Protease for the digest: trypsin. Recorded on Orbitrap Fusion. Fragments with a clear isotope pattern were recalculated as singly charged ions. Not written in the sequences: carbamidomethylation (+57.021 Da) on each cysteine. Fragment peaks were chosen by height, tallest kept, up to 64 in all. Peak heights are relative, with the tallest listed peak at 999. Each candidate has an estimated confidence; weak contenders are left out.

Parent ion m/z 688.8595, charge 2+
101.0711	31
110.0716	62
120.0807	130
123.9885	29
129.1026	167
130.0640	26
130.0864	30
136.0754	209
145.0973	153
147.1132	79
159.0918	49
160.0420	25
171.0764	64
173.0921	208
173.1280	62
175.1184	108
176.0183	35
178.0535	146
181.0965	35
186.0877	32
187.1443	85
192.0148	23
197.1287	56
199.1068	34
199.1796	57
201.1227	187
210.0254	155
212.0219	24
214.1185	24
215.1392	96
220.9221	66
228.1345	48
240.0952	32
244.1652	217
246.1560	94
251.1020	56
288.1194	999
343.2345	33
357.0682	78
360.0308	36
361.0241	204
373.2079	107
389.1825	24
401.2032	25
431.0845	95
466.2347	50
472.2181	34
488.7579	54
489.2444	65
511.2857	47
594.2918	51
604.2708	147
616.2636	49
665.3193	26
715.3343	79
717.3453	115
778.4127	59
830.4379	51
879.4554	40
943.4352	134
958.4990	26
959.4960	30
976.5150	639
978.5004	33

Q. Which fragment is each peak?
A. y1 +K 147.1132 | y4 +MTS 466.2347 | y5 +Q 594.2918 | y7 +LA 778.4127 | y8 +T 879.4554 | y9 +P 976.5150 | y9^2+ 488.7579 | b2 +TA 173.0921 | b3 +D 288.1194 | b4 +I 401.2032 | y1-H2O 129.1026 | y1-NH3 130.0864 | y9-H2O 958.4990 | y9-NH3 959.4960 | a2 145.0973 | a4 373.2079 | internal-PTLAQ 511.2857 | imm. Q 101.0711

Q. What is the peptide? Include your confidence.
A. TADIPTLAQMTSK
How sure: 99%
Could also be: none close

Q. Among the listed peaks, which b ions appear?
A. b2, b3 and b4.